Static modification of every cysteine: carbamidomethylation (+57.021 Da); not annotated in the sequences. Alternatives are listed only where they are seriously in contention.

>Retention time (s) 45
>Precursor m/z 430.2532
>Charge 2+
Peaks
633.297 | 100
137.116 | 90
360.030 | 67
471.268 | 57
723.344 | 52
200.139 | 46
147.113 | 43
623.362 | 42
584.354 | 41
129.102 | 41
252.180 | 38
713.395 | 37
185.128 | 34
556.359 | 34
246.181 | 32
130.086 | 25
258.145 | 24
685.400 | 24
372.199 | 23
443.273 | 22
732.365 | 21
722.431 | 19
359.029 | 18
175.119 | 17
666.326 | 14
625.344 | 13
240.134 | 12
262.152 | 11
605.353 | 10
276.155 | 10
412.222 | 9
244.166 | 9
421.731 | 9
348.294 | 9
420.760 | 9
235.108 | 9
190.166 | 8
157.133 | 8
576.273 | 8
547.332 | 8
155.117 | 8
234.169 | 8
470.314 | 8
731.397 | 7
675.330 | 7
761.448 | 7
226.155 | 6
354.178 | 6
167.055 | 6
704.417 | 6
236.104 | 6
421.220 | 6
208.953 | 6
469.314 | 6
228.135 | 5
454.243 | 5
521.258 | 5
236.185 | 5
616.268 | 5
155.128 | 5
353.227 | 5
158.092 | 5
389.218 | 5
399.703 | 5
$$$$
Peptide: RSQVIEK 85%
Modified residues: none; Chemical formula: C36H66N12O12; Monoisotopic mass: 858.4923 Da; Share of listed intensity explained: 31%; Bond coverage: 4 of 6; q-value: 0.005; Organism: Homo sapiens; Stretches of unproven order: R1-Q3
Peak labels: y1+ +K (147.113); y2+ +E (276.155); b3+ +RSQ (372.199); b4+ +V (471.268); b5+ +I (584.354); b6+ +E (713.395); y1-H2O+ (129.102); y1-NH3+ (130.086); y2-H2O+ (258.145); b4-NH3+ (454.243); a4+ (443.273); a5+ (556.359); a6+ (685.400)

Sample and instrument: Sample species: Homo sapiens. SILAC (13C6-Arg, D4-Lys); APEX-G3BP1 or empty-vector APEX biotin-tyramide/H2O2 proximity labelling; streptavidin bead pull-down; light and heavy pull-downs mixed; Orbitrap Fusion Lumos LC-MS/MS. Recorded for this sample: strain: PC-3; material: cells; extract: streptavidin pull-down of APEX-biotinylated proteins; silac mix: light empty-vector APEX control and heavy APEX-G3BP1. Digestion protease: trypsin. Fragment spectra were generated by HCD and measured on Orbitrap Fusion Lumos.